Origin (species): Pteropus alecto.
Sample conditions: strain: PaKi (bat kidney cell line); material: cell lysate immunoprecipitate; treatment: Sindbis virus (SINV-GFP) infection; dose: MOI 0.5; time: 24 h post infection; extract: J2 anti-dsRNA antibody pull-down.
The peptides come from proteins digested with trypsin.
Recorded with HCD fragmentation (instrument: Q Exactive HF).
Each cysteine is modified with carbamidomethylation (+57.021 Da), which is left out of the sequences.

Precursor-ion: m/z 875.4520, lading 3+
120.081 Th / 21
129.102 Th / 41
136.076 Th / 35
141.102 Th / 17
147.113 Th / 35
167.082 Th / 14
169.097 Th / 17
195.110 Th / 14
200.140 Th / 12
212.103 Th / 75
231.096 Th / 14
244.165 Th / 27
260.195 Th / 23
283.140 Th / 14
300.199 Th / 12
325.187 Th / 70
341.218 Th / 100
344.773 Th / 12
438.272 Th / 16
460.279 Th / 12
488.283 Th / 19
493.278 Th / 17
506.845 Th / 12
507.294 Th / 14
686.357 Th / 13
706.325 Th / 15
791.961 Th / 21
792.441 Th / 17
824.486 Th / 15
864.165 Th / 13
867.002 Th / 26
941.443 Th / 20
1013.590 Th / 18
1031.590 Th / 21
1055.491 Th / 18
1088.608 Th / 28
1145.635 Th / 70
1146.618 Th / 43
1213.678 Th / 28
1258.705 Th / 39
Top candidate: KLEGD[Dehydrated]STDLNDQIAELQAQIAELK
Match confidence: 10%
Other contenders: KLEGDSTD[Dehydrated]LNDQIAELQAQIAELK (10%); KLE[Dehydrated]GDSTDLNDQIAELQAQIAELK (5%)
Fragment ions (best match): y1-H2O 129.102 | y1 147.113 | y2 260.195 | y4 460.279 | y9++ 507.294 | b13++ 706.325 | b9 941.443 | y9 1013.590 | b10 1055.491 | y11 1213.678